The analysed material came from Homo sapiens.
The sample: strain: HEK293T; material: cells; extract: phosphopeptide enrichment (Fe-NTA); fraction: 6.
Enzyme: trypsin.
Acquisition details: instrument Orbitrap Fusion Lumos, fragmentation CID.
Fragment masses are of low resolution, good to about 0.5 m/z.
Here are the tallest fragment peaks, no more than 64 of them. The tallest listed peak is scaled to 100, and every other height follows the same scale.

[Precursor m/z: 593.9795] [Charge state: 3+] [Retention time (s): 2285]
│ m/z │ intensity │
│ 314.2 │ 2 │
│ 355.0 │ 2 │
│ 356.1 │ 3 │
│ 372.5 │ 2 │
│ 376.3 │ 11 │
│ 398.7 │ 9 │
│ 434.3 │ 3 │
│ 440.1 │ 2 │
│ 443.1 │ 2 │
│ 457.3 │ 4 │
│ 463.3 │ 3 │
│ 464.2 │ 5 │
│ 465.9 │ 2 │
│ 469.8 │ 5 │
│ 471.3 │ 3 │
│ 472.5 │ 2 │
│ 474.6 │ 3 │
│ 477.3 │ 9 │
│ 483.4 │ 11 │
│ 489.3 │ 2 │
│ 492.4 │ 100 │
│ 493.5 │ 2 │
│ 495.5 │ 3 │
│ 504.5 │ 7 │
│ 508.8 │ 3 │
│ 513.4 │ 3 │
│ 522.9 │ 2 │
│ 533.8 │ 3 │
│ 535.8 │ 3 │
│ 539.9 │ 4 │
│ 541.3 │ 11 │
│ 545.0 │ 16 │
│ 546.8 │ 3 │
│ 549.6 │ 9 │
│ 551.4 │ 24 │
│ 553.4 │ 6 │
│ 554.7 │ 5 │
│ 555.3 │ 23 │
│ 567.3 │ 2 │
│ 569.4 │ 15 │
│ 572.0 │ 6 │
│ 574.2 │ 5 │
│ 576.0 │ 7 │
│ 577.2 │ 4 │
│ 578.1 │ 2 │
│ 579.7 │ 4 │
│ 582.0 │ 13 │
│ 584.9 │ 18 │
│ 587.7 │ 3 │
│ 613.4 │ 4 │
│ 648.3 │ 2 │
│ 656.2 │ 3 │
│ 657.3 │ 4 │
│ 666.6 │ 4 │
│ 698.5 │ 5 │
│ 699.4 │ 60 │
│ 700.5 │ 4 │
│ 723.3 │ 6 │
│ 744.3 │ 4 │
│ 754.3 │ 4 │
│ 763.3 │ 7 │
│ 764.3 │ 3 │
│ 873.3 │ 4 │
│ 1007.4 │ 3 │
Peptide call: [TMT6plex]-QILDPAASVTGS[Phospho]RR, 0.55; [TMT6plex]-QILDPAAS[Phospho]VTGSRR, 0.30; [TMT6plex]-QILDPAASVT[Phospho]GSRR, 0.10
Positional isomers that this scan does not fully resolve.
Protein's organism: Homo sapiens; Precursor neutral mass: 1778.917 Da
Peak annotations, taking the likeliest candidate: 555.3 -> y4, 656.2 -> y5, 541.3 -> y10²⁺, 471.3 -> b2, 699.4 -> b4, 398.7 -> b5²⁺, 754.3 -> b13-H3PO4²⁺, 492.4 -> y10-H3PO4²⁺ or y9²⁺, 700.5 -> b4 iso1